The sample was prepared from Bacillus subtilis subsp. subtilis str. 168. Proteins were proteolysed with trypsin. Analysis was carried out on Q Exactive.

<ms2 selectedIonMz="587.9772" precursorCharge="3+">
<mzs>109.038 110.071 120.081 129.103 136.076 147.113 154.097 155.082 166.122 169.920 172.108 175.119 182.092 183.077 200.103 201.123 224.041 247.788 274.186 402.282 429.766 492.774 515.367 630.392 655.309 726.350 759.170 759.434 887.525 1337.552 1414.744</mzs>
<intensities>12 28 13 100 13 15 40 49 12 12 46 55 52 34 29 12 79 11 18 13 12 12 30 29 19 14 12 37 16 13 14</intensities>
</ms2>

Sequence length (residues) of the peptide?
It contains 16 residues.

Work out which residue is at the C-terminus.
R = arginine.

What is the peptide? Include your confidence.
QAIGSTDAMKEDLKVR, 99%

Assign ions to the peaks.
175.119 [y_1] | 182.092 [b_2-H2O] | 172.108 [a_2] | 759.434 [y_6] | 183.077 [b_2-NH3] | 515.367 [y_4] | 200.103 [b_2] | 630.392 [y_5] | 655.309 [b_7-H2O] | 274.186 [y_2] | 887.525 [y_7] | 402.282 [y_3]

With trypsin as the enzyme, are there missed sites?
Missed cleavage count: 2; located after K10 and K14.

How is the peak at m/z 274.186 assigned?
The ion at m/z 274.186 is y_2, corresponding to the last 2 residues (VR), charge 1+.

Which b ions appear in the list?
b2.

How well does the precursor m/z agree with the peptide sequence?
We calculate m/z 587.9770, so the error is +0.4 ppm.